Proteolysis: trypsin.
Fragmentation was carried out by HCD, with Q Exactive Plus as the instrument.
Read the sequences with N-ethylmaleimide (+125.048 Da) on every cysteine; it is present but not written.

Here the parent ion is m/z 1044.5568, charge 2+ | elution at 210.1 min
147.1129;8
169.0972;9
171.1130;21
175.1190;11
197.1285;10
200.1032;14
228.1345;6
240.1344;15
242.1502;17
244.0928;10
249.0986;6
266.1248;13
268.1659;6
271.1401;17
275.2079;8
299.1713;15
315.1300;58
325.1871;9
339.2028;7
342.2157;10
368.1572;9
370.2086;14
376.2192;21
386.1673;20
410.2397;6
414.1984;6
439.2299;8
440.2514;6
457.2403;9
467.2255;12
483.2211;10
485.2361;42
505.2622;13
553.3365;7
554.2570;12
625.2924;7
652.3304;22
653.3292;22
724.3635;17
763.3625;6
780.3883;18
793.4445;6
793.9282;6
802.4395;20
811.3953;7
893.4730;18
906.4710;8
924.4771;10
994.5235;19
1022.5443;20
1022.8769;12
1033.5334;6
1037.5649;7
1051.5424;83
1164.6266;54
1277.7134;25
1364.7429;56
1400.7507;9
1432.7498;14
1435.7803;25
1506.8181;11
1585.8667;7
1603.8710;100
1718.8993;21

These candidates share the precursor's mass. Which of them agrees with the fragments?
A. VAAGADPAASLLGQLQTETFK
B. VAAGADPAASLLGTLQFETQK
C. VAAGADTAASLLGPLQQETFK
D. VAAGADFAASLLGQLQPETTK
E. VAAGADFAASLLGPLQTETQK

Best fit: B
The b and y ions that match come to 21 for A, 26 for B, 12 for C, 9 for D and 11 for E.

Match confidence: almost certain, 99%
What each peak is: y_1 147.1129 | internal PA 169.0972 | b_2 171.1130 | internal AAG 200.1032 | internal PAA 240.1344 | b_3 242.1502 | internal GAD 244.0928 | internal AAGA 271.1401 | b_4 299.1713 | internal AGAD 315.1300 | a_5 342.2157 | b_5 370.2086 | y_3 376.2192 | internal PAASL 440.2514 | a_6 457.2403 | b_6-H2O 467.2255 | b_6 485.2361 | y_4 505.2622 | internal PAASLL 553.3365 | y_5 652.3304 | b_8 653.3292 | b_9 724.3635 | y_6-NH3 763.3625 | y_6 780.3883 | y_15-NH3^2 793.9282 | y_15^2 802.4395 | b_10 811.3953 | y_7 893.4730 | b_11-H2O 906.4710 | b_11 924.4771 | y_8 994.5235 | y_9-H2O 1033.5334 | b_12 1037.5649 | y_9 1051.5424 | y_10 1164.6266 | y_11 1277.7134 | y_12 1364.7429 | y_13 1435.7803 | y_14 1506.8181 | y_15-H2O 1585.8667 | y_15 1603.8710 | y_16 1718.8993